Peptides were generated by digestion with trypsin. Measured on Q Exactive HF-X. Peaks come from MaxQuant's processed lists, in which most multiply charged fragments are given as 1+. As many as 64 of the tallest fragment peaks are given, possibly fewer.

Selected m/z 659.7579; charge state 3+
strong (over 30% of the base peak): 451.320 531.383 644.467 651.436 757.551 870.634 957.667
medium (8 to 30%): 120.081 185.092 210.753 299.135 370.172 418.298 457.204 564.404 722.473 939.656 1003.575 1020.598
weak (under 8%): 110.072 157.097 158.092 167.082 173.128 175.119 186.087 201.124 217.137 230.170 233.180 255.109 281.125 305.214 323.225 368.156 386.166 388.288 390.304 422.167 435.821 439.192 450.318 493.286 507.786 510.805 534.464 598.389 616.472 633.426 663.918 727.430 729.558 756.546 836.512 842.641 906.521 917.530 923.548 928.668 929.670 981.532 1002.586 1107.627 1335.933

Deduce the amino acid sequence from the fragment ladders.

The precursor at m/z 659.7579 with charge 3+ has a neutral mass of 1976.252 Da.

y series, read from the C-terminus, starting from water plus a proton (19.018):
y1 451.320: +432.302 = K(+304.21)
y2 564.404: +113.084 = L/I
y3 651.436: +87.032 = S
y4 722.473: +71.037 = A
y5 836.512: +114.039 = N
y6 923.548: +87.036 = S
y7 1020.598: +97.050 = P
y8 1107.627: +87.029 = S
Last y -> MH+ (whole peptide): 869.63 = a gap, not read here

b series, read from the N-terminus, starting from a proton (1.007):
b1 418.298: +417.291 = L/I with the terminal +304.21
b2 531.383: +113.085 = L/I
b3 644.467: +113.084 = L/I
b4 757.551: +113.084 = L/I
b5 870.634: +113.083 = L/I
b6 957.667: +87.033 = S

Matched to (+304.21)-LLLLLSPSNASLK(+304.21), 1976.253 Da calc. The ladders do not distinguish L from I.

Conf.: very strong
Assigned peaks:
b4+: 757.551
b3+: 644.467
y1+: 451.320
y3+: 651.436
b5+: 870.634
b6+: 957.667
b2+: 531.383
y2+: 564.404
b1+: 418.298
b6-H2O+: 939.656
y4+: 722.473
y7+: 1020.598
internal SP: 185.092
internal PSNA: 370.172
internal PSNAS: 457.204
y7-NH3+: 1003.575
internal PSN: 299.135
y6+: 923.548
y5+: 836.512
internal SP-CO: 157.097
intact tag: 305.214
a1+: 390.304
y7++: 510.805
internal PSN-H2O: 281.125
a3+: 616.472
internal SPSN: 386.166
internal LS: 201.124
internal SP-H2O: 167.082
internal NA-CO: 158.092
internal NA: 186.087
y3-H2O+: 633.426
a6+: 929.670
y8+: 1107.627
a4+: 729.558
internal LS-CO: 173.128
a5+: 842.641
y7-H2O+: 1002.586
y6-NH3+: 906.521